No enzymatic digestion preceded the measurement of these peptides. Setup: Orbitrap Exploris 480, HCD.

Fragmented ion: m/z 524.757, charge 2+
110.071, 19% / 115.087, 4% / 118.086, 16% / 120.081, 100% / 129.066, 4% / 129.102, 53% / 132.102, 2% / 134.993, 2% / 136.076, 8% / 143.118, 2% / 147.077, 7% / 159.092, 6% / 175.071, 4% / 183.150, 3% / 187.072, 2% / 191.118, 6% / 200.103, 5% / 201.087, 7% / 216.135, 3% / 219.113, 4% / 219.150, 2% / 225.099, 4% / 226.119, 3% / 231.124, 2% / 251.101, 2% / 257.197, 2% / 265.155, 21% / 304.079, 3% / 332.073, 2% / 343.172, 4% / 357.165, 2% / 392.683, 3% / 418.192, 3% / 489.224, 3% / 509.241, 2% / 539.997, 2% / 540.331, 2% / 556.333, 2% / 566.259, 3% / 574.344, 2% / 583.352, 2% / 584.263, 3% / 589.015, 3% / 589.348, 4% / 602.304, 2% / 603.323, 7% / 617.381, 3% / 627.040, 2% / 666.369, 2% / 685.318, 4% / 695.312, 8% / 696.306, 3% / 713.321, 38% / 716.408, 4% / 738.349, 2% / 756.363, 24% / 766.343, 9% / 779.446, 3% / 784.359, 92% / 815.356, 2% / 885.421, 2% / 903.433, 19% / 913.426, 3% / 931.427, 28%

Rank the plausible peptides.
EGRPSGEAFV, probability 99%

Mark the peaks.
  118.086 y1
  120.081 immonium F
  187.072 b2
  191.118 internal AF-CO
  201.087 internal EA
  219.113 internal AF
  265.155 y2
  343.172 b3
  357.165 b7 2+
  392.683 b8 2+
  695.312 b7-H2O
  713.321 b7
  756.363 a8
  766.343 b8-H2O
  784.359 b8
  903.433 a9
  913.426 b9-H2O
  931.427 b9

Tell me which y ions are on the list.
y1 and y2.

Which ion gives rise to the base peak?
m/z 120.081: immonium F, the immonium ion of phenylalanine.

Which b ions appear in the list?
b2, b3, b7, b8 and b9.